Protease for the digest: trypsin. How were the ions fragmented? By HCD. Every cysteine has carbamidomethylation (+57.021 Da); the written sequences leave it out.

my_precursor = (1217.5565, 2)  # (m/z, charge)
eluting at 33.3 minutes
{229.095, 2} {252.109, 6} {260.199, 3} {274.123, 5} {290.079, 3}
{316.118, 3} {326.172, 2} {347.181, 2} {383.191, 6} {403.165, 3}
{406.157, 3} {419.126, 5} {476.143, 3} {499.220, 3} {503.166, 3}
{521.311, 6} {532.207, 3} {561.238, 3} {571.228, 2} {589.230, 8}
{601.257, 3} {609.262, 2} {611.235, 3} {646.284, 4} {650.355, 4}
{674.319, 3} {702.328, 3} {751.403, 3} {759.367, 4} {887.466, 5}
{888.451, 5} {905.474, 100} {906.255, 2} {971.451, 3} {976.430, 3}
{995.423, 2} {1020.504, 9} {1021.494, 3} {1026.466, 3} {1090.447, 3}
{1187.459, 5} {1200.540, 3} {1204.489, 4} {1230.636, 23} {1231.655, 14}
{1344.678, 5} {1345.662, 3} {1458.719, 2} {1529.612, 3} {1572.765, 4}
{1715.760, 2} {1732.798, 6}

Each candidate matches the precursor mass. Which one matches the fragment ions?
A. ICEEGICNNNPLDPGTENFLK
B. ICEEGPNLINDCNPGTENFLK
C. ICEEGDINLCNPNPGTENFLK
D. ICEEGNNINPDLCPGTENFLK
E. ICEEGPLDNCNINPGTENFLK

A fits best.

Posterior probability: 0.99
Peak annotations: y2 (260.199); y4 (521.311); y5 (650.355); y6 (751.403); y8 (905.474); y9 (1020.504); y11 (1230.636); y12 (1344.678); y13 (1458.719); y14 (1572.765); y15 (1732.798); b2 (274.123); b3 (403.165); b4 (532.207); b5 (589.230); b9 (1090.447); b10 (1204.489); y8-18 (887.466); y8-17 (888.451); y15-17 (1715.760); b5-18 (571.228); b10-17 (1187.459); a5 (561.238); int(NN) (229.095); int(CE) (290.079); int(PLD) (326.172); int(LDPG) (383.191); int(CEE) (419.126); int(CEEG) (476.143); int(CNNN) (503.166); int(PGTENF) (646.284)